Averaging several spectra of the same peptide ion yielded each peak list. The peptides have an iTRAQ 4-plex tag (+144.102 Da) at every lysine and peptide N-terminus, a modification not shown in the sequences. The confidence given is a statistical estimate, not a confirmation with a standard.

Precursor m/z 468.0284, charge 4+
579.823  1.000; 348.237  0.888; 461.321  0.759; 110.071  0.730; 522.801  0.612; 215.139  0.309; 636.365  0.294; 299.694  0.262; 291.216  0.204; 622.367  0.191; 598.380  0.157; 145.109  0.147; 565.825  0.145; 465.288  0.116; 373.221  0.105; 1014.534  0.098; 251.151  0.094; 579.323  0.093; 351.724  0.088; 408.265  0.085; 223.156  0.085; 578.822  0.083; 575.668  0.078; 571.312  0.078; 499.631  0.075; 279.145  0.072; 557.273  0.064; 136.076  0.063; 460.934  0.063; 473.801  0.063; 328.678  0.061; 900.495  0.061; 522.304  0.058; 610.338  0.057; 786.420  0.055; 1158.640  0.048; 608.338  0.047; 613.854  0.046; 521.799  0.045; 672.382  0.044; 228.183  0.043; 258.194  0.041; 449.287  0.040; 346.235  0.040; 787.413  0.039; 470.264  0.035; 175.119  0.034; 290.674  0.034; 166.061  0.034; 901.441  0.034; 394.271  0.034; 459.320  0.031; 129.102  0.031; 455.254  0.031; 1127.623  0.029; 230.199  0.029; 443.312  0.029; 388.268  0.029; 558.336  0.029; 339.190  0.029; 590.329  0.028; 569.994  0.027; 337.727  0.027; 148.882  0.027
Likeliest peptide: IDGKLNDNLHLGK (0.99)
Elemental formula: C74[13C]9H141N22[15N]3O23
Theoretical neutral mass: 1868.0845 Da
Backbone bonds with an ion: 11 of 12
Assignments:
579.823  1.000 b8++; 348.237  0.888 y2; 461.321  0.759 y3; 110.071  0.730 immonium H; 522.801  0.612 b7++; 215.139  0.309 none; 636.365  0.294 b9++; 299.694  0.262 y4++; 291.216  0.204 y1; 622.367  0.191 none; 598.380  0.157 y4; 145.109  0.147 whole tag; 565.825  0.145 none; 465.288  0.116 b6++; 373.221  0.105 b2; 1014.534  0.098 none; 251.151  0.094 internal LH; 579.323  0.093 none; 351.724  0.088 b4++; 408.265  0.085 b5++; 223.156  0.085 internal LH-CO; 578.822  0.083 none; 575.668  0.078 none; 571.312  0.078 b8-NH3++; 499.631  0.075 y11+++; 279.145  0.072 none; 557.273  0.064 none; 136.076  0.063 none; 460.934  0.063 none; 473.801  0.063 none; 328.678  0.061 none; 900.495  0.061 none; 522.304  0.058 none; 610.338  0.057 none; 786.420  0.055 none; 1158.640  0.048 b8; 608.338  0.047 none; 613.854  0.046 none; 521.799  0.045 none; 672.382  0.044 none; 228.183  0.043 none; 258.194  0.041 b1; 449.287  0.040 none; 346.235  0.040 none; 787.413  0.039 none; 470.264  0.035 b10+++; 175.119  0.034 none; 290.674  0.034 none; 166.061  0.034 none; 901.441  0.034 none; 394.271  0.034 none; 459.320  0.031 none; 129.102  0.031 none; 455.254  0.031 none; 1127.623  0.029 none; 230.199  0.029 a1; 443.312  0.029 y3-H2O; 388.268  0.029 none; 558.336  0.029 internal DGKL; 339.190  0.029 none; 590.329  0.028 none; 569.994  0.027 none; 337.727  0.027 none; 148.882  0.027 none

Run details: The specimen is from Plasmodium falciparum. Peptides were fragmented with HCD.